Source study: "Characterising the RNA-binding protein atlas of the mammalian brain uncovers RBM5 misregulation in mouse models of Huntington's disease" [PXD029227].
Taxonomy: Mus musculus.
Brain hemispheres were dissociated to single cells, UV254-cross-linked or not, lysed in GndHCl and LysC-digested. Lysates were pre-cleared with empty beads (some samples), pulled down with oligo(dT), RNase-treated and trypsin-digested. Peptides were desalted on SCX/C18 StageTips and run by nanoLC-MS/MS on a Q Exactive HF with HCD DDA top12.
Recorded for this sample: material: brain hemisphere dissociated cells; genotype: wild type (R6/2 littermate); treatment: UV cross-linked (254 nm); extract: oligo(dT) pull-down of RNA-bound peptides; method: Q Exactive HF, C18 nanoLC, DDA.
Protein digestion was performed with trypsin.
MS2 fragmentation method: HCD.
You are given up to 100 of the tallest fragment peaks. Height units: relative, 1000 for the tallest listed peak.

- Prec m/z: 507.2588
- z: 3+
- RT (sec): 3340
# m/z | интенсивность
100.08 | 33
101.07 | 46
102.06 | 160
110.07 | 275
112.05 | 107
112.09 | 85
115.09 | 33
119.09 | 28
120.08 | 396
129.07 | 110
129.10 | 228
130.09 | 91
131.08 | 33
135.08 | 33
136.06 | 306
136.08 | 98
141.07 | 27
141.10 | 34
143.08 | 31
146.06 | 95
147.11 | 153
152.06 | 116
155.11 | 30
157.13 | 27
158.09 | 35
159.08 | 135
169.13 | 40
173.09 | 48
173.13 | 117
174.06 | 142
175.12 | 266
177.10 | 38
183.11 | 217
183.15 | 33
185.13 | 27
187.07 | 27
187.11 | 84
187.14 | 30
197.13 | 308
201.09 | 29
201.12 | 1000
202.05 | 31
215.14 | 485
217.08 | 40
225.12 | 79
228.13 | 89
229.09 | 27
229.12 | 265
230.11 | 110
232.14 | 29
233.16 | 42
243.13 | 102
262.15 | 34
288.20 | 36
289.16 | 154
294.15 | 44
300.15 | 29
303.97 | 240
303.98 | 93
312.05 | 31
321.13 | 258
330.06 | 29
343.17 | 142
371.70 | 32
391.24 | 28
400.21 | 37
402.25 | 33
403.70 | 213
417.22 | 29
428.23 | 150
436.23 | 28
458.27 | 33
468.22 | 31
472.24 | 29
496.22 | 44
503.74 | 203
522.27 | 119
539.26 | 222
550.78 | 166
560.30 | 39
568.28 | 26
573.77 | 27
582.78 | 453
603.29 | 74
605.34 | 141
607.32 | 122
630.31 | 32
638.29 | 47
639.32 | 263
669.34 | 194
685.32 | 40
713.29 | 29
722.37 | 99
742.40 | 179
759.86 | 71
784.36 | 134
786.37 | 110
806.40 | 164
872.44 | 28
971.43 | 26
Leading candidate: EILSAAEHFSM(ox)IR - 0.70; or EIISAAEHFSM(ox)IR - 0.30
Neutral mass: 1518.755 Da
Interpreted peaks, taking the likeliest candidate: a1 = 102.06, Imm-H = 110.07, Imm-R-NH3 = 112.09, Imm-F = 120.08, y1-NH3 = 158.09, y1 = 175.12, a2 = 215.14, b2-H2O = 225.12, internal SAA = 230.11, b2 = 243.13, y2 = 288.20, y6-CH4SO++ = 371.70, y6++ = 403.70, y7-CH4SO++ = 436.23, y4-CH4SO = 458.27, y7++ = 468.22, y8++ = 503.74, y4 = 522.27, y9++ = 539.26, y10-CH4SO++ = 550.78, y10-H2O++ = 573.77, y10++ = 582.78, y5-CH4SO = 605.34, y11-CH4SO++ = 607.32, y11-H2O++ = 630.31, y11++ = 639.32, y5 = 669.34, y6-CH4SO = 742.40, y6 = 806.40